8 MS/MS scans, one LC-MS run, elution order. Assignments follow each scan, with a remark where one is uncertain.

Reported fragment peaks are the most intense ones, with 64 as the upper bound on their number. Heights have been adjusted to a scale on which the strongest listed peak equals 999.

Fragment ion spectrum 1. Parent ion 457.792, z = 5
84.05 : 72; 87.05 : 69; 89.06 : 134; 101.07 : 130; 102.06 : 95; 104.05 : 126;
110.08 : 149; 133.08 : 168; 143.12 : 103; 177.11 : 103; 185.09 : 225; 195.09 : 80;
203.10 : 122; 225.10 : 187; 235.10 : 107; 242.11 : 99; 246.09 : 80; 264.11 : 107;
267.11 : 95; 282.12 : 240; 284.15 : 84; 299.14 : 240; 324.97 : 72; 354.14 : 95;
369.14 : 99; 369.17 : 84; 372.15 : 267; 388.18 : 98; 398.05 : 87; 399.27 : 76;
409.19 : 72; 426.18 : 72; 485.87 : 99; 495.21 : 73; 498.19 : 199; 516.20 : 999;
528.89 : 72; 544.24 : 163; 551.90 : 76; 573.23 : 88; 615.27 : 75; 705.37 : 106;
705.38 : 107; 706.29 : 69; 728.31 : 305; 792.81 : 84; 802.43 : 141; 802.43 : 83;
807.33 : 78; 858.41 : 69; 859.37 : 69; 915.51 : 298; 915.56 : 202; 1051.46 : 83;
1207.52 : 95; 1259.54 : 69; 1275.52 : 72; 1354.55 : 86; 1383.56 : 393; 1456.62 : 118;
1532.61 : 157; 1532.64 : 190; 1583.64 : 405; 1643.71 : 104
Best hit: none found

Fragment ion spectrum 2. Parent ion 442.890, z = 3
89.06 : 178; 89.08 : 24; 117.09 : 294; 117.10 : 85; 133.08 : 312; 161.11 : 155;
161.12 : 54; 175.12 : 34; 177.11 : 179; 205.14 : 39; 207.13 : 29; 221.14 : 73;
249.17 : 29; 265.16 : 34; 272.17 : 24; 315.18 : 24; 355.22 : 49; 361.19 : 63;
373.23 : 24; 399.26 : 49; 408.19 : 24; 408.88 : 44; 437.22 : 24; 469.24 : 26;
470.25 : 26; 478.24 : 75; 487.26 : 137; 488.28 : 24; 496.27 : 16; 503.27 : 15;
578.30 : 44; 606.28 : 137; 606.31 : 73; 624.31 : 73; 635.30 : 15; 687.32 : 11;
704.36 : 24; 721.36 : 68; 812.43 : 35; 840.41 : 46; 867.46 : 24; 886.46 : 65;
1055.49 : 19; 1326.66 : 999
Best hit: [Carbamidomethyl]-RTYQPHNTPR
Estimated confidence: 0.70
Other contenders: another sequence or form 0.30
Fragment assignments:
89.06 : 178 unknown; 89.08 : 24 unknown; 117.09 : 294 unknown; 117.10 : 85 unknown; 133.08 : 312 unknown; 161.11 : 155 unknown;
161.12 : 54 unknown; 175.12 : 34 y1; 177.11 : 179 unknown; 205.14 : 39 unknown; 207.13 : 29 unknown; 221.14 : 73 unknown;
249.17 : 29 unknown; 265.16 : 34 unknown; 272.17 : 24 y2; 315.18 : 24 b2; 355.22 : 49 unknown; 361.19 : 63 y6²⁺;
373.23 : 24 y3; 399.26 : 49 unknown; 408.19 : 24 unknown; 408.88 : 44 unknown; 437.22 : 24 parent-NH3³⁺; 469.24 : 26 y4-H2O;
470.25 : 26 unknown; 478.24 : 75 b3; 487.26 : 137 y4; 488.28 : 24 unknown; 496.27 : 16 unknown; 503.27 : 15 unknown;
578.30 : 44 a4; 606.28 : 137 unknown; 606.31 : 73 b4; 624.31 : 73 y5; 635.30 : 15 unknown; 687.32 : 11 unknown;
704.36 : 24 y6-NH3; 721.36 : 68 y6; 812.43 : 35 unknown; 840.41 : 46 b6; 867.46 : 24 unknown; 886.46 : 65 unknown;
1055.49 : 19 b8; 1326.66 : 999 parent

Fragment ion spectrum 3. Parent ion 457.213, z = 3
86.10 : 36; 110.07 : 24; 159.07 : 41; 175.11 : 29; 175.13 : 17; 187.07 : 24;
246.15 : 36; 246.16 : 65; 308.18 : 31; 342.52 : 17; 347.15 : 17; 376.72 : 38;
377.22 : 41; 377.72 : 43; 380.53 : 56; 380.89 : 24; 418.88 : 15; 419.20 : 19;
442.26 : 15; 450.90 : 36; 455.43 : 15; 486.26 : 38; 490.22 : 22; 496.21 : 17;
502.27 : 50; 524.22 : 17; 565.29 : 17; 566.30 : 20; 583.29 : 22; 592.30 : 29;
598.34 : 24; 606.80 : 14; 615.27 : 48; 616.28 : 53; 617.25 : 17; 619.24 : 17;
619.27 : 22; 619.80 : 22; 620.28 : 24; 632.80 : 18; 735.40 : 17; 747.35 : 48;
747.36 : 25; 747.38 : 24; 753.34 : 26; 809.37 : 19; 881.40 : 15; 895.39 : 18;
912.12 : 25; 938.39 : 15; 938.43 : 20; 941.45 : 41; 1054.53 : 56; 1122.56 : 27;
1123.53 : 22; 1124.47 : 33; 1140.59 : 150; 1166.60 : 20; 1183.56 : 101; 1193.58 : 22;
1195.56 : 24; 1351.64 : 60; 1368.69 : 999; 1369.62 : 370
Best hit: DAELH[Carbamidomethyl]KEEDAR
Estimated confidence: 0.40
Other contenders: another sequence or form 0.60
Fragment assignments:
86.10 : 36 unknown; 110.07 : 24 H immonium; 159.07 : 41 a2; 175.11 : 29 unknown; 175.13 : 17 unknown; 187.07 : 24 b2;
246.15 : 36 unknown; 246.16 : 65 y2; 308.18 : 31 unknown; 342.52 : 17 unknown; 347.15 : 17 unknown; 376.72 : 38 unknown;
377.22 : 41 unknown; 377.72 : 43 unknown; 380.53 : 56 unknown; 380.89 : 24 unknown; 418.88 : 15 unknown; 419.20 : 19 unknown;
442.26 : 15 unknown; 450.90 : 36 unknown; 455.43 : 15 unknown; 486.26 : 38 unknown; 490.22 : 22 y4; 496.21 : 17 unknown;
502.27 : 50 unknown; 524.22 : 17 unknown; 565.29 : 17 unknown; 566.30 : 20 unknown; 583.29 : 22 y9-H2O²⁺; 592.30 : 29 unknown;
598.34 : 24 unknown; 606.80 : 14 unknown; 615.27 : 48 unknown; 616.28 : 53 unknown; 617.25 : 17 unknown; 619.24 : 17 unknown;
619.27 : 22 y5; 619.80 : 22 unknown; 620.28 : 24 unknown; 632.80 : 18 unknown; 735.40 : 17 unknown; 747.35 : 48 unknown;
747.36 : 25 y6; 747.38 : 24 unknown; 753.34 : 26 unknown; 809.37 : 19 unknown; 881.40 : 15 unknown; 895.39 : 18 unknown;
912.12 : 25 unknown; 938.39 : 15 unknown; 938.43 : 20 unknown; 941.45 : 41 y7; 1054.53 : 56 y8; 1122.56 : 27 unknown;
1123.53 : 22 unknown; 1124.47 : 33 b9; 1140.59 : 150 unknown; 1166.60 : 20 unknown; 1183.56 : 101 y9; 1193.58 : 22 unknown;
1195.56 : 24 unknown; 1351.64 : 60 unknown; 1368.69 : 999 unknown; 1369.62 : 370 unknown

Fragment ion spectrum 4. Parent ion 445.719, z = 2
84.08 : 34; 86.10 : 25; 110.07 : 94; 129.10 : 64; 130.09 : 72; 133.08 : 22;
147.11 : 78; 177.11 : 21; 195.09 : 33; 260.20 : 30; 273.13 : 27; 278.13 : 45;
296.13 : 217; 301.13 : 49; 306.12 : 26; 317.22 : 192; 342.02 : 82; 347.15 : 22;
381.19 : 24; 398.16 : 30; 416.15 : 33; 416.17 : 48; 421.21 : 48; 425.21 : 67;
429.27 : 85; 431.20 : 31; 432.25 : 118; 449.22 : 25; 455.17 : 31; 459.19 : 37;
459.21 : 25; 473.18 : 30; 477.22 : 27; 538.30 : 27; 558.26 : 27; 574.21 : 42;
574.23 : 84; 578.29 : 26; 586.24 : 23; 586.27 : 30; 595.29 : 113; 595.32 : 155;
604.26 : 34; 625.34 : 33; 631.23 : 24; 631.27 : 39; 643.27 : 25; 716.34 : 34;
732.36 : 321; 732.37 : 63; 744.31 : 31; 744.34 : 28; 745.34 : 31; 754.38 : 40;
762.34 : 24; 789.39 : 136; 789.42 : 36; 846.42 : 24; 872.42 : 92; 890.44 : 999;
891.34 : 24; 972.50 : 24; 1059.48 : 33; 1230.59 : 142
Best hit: TGHYN[Deamidated]GLK
Estimated confidence: 0.99
Fragment assignments:
84.08 : 34 unknown; 86.10 : 25 L/I immonium; 110.07 : 94 H immonium; 129.10 : 64 y1-H2O; 130.09 : 72 y1-NH3; 133.08 : 22 unknown;
147.11 : 78 y1; 177.11 : 21 unknown; 195.09 : 33 unknown; 260.20 : 30 y2; 273.13 : 27 unknown; 278.13 : 45 b3-H2O;
296.13 : 217 b3; 301.13 : 49 unknown; 306.12 : 26 unknown; 317.22 : 192 y3; 342.02 : 82 unknown; 347.15 : 22 unknown;
381.19 : 24 unknown; 398.16 : 30 unknown; 416.15 : 33 unknown; 416.17 : 48 unknown; 421.21 : 48 unknown; 425.21 : 67 unknown;
429.27 : 85 unknown; 431.20 : 31 a4; 432.25 : 118 y4; 449.22 : 25 unknown; 455.17 : 31 unknown; 459.19 : 37 b4;
459.21 : 25 unknown; 473.18 : 30 GHYN[Deamidated] internal; 477.22 : 27 unknown; 538.30 : 27 unknown; 558.26 : 27 unknown; 574.21 : 42 unknown;
574.23 : 84 b5; 578.29 : 26 y5-NH3; 586.24 : 23 unknown; 586.27 : 30 unknown; 595.29 : 113 unknown; 595.32 : 155 y5;
604.26 : 34 unknown; 625.34 : 33 unknown; 631.23 : 24 unknown; 631.27 : 39 unknown; 643.27 : 25 unknown; 716.34 : 34 unknown;
732.36 : 321 unknown; 732.37 : 63 y6; 744.31 : 31 unknown; 744.34 : 28 b7; 745.34 : 31 unknown; 754.38 : 40 unknown;
762.34 : 24 unknown; 789.39 : 136 y7; 789.42 : 36 unknown; 846.42 : 24 unknown; 872.42 : 92 unknown; 890.44 : 999 parent;
891.34 : 24 unknown; 972.50 : 24 unknown; 1059.48 : 33 unknown; 1230.59 : 142 unknown

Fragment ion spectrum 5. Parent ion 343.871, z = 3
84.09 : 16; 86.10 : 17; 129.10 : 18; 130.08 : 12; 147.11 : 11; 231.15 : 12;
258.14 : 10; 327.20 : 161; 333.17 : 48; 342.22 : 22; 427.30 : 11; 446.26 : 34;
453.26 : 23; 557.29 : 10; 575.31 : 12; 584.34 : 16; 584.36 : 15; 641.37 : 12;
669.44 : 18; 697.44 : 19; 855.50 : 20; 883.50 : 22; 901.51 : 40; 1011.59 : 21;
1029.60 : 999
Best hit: [Carbamidomethyl]-RKLELGEK
Estimated confidence: 0.25
Other contenders: RK[Carbamidomethyl]LELGEK 0.15; another sequence or form 0.60
Positional isomers that this scan does not fully resolve.
Fragment assignments, assuming the first:
84.09 : 16 unknown; 86.10 : 17 L/I immonium; 129.10 : 18 y1-H2O; 130.08 : 12 y1-NH3; 147.11 : 11 unknown; 231.15 : 12 unknown;
258.14 : 10 y2-H2O; 327.20 : 161 unknown; 333.17 : 48 y3; 342.22 : 22 b2; 427.30 : 11 unknown; 446.26 : 34 y4;
453.26 : 23 unknown; 557.29 : 10 y5-H2O; 575.31 : 12 y5; 584.34 : 16 unknown; 584.36 : 15 b4; 641.37 : 12 unknown;
669.44 : 18 a5; 697.44 : 19 b5; 855.50 : 20 a7; 883.50 : 22 b7; 901.51 : 40 unknown; 1011.59 : 21 unknown;
1029.60 : 999 parent

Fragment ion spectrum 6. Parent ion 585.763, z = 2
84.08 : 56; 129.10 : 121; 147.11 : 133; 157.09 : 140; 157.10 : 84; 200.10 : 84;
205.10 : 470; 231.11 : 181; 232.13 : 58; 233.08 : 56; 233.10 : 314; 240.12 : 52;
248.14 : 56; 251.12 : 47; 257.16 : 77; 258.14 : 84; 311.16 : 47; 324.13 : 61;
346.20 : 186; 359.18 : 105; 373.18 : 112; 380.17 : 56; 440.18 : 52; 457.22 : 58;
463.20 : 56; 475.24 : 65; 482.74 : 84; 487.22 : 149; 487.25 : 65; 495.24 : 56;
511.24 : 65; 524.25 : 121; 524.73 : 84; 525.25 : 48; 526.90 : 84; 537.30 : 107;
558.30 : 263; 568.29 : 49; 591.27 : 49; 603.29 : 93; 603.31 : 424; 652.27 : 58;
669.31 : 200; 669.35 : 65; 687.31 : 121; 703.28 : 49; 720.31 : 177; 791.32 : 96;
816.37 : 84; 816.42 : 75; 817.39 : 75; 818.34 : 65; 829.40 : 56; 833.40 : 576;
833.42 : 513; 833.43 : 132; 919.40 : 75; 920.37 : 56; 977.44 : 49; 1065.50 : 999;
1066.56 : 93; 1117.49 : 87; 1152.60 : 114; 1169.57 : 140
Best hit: TMFM[Carbamidomethyl]QEAQK
Estimated confidence: 0.35
Other contenders: [Carbamidomethyl]-TMFMQEAQK 0.05; another sequence or form 0.60
Positional isomers that this scan does not fully resolve.
Fragment assignments, assuming the first:
84.08 : 56 unknown; 129.10 : 121 y1-H2O; 147.11 : 133 y1; 157.09 : 140 unknown; 157.10 : 84 unknown; 200.10 : 84 unknown;
205.10 : 470 a2; 231.11 : 181 unknown; 232.13 : 58 unknown; 233.08 : 56 unknown; 233.10 : 314 b2; 240.12 : 52 unknown;
248.14 : 56 unknown; 251.12 : 47 unknown; 257.16 : 77 y2-H2O; 258.14 : 84 y2-NH3; 311.16 : 47 unknown; 324.13 : 61 unknown;
346.20 : 186 y3; 359.18 : 105 unknown; 373.18 : 112 unknown; 380.17 : 56 unknown; 440.18 : 52 unknown; 457.22 : 58 unknown;
463.20 : 56 unknown; 475.24 : 65 y4; 482.74 : 84 unknown; 487.22 : 149 unknown; 487.25 : 65 unknown; 495.24 : 56 unknown;
511.24 : 65 unknown; 524.25 : 121 unknown; 524.73 : 84 unknown; 525.25 : 48 unknown; 526.90 : 84 unknown; 537.30 : 107 unknown;
558.30 : 263 unknown; 568.29 : 49 unknown; 591.27 : 49 unknown; 603.29 : 93 unknown; 603.31 : 424 y5; 652.27 : 58 unknown;
669.31 : 200 unknown; 669.35 : 65 unknown; 687.31 : 121 unknown; 703.28 : 49 unknown; 720.31 : 177 unknown; 791.32 : 96 unknown;
816.37 : 84 unknown; 816.42 : 75 unknown; 817.39 : 75 unknown; 818.34 : 65 unknown; 829.40 : 56 unknown; 833.40 : 576 unknown;
833.42 : 513 unknown; 833.43 : 132 unknown; 919.40 : 75 unknown; 920.37 : 56 unknown; 977.44 : 49 unknown; 1065.50 : 999 unknown;
1066.56 : 93 unknown; 1117.49 : 87 unknown; 1152.60 : 114 unknown; 1169.57 : 140 unknown

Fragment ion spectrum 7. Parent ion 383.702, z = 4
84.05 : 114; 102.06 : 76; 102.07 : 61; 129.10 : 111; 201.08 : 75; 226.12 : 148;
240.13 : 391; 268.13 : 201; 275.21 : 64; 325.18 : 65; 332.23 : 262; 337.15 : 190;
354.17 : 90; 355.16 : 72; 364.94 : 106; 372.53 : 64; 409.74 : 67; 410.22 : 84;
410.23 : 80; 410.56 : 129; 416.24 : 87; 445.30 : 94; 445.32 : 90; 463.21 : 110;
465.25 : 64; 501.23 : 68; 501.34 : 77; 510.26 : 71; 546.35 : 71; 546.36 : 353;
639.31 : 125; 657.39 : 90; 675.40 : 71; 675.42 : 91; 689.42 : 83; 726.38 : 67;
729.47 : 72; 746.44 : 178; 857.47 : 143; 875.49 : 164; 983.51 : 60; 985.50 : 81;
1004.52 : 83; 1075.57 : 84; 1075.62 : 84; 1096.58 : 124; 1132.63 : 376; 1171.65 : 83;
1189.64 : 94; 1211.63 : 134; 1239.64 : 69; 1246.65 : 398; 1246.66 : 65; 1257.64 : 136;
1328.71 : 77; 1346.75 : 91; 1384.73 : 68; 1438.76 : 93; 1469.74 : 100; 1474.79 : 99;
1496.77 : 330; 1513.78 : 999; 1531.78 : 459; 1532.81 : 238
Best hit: EGVNKEEAETIK[Carbamidomethyl]K
Estimated confidence: 0.70
Other contenders: EGVNKEEAETIKK[Carbamidomethyl] 0.05; another sequence or form 0.25
Positional isomers that this scan does not fully resolve.
Fragment assignments, assuming the first:
84.05 : 114 unknown; 102.06 : 76 a1; 102.07 : 61 unknown; 129.10 : 111 y1-H2O; 201.08 : 75 unknown; 226.12 : 148 unknown;
240.13 : 391 unknown; 268.13 : 201 b3-H2O; 275.21 : 64 unknown; 325.18 : 65 unknown; 332.23 : 262 y2; 337.15 : 190 unknown;
354.17 : 90 unknown; 355.16 : 72 unknown; 364.94 : 106 unknown; 372.53 : 64 unknown; 409.74 : 67 unknown; 410.22 : 84 unknown;
410.23 : 80 unknown; 410.56 : 129 unknown; 416.24 : 87 unknown; 445.30 : 94 unknown; 445.32 : 90 y3; 463.21 : 110 unknown;
465.25 : 64 unknown; 501.23 : 68 NKEE internal; 501.34 : 77 unknown; 510.26 : 71 b5-H2O; 546.35 : 71 unknown; 546.36 : 353 y4;
639.31 : 125 b6-H2O; 657.39 : 90 y5-H2O; 675.40 : 71 y5; 675.42 : 91 unknown; 689.42 : 83 unknown; 726.38 : 67 unknown;
729.47 : 72 unknown; 746.44 : 178 y6; 857.47 : 143 y7-H2O; 875.49 : 164 y7; 983.51 : 60 unknown; 985.50 : 81 unknown;
1004.52 : 83 y8; 1075.57 : 84 unknown; 1075.62 : 84 unknown; 1096.58 : 124 unknown; 1132.63 : 376 y9; 1171.65 : 83 unknown;
1189.64 : 94 unknown; 1211.63 : 134 unknown; 1239.64 : 69 unknown; 1246.65 : 398 unknown; 1246.66 : 65 y10; 1257.64 : 136 unknown;
1328.71 : 77 y11-NH3; 1346.75 : 91 unknown; 1384.73 : 68 y12-H2O; 1438.76 : 93 unknown; 1469.74 : 100 unknown; 1474.79 : 99 unknown;
1496.77 : 330 unknown; 1513.78 : 999 unknown; 1531.78 : 459 unknown; 1532.81 : 238 unknown

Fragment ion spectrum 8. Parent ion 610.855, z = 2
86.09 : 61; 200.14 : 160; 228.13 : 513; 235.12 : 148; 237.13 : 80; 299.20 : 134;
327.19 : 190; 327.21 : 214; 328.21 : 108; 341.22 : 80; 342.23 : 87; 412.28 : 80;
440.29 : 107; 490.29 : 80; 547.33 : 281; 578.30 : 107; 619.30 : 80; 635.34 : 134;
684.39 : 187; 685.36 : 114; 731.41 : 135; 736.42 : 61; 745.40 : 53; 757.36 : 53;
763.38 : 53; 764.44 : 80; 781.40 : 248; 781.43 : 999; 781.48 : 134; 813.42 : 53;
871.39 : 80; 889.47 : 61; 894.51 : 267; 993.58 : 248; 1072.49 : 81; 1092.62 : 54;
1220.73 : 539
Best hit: GAVVLPH[Carbamidomethyl]GTGKK
Estimated confidence: 0.60
Other contenders: GAVVLPHGTGK[Carbamidomethyl]K 0.10; another sequence or form 0.30
Positional isomers that this scan does not fully resolve.
Fragment assignments, assuming the first:
86.09 : 61 unknown; 200.14 : 160 a3; 228.13 : 513 b3; 235.12 : 148 unknown; 237.13 : 80 unknown; 299.20 : 134 unknown;
327.19 : 190 unknown; 327.21 : 214 unknown; 328.21 : 108 unknown; 341.22 : 80 unknown; 342.23 : 87 unknown; 412.28 : 80 unknown;
440.29 : 107 b5; 490.29 : 80 y5; 547.33 : 281 unknown; 578.30 : 107 unknown; 619.30 : 80 unknown; 635.34 : 134 unknown;
684.39 : 187 y6; 685.36 : 114 unknown; 731.41 : 135 b7; 736.42 : 61 unknown; 745.40 : 53 unknown; 757.36 : 53 unknown;
763.38 : 53 unknown; 764.44 : 80 unknown; 781.40 : 248 unknown; 781.43 : 999 y7; 781.48 : 134 unknown; 813.42 : 53 unknown;
871.39 : 80 unknown; 889.47 : 61 b9; 894.51 : 267 y8; 993.58 : 248 y9; 1072.49 : 81 unknown; 1092.62 : 54 y10;
1220.73 : 539 unknown

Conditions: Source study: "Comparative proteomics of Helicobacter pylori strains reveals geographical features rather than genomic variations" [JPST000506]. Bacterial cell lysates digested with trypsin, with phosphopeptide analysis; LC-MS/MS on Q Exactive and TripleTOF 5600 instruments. Protein cleavage by trypsin.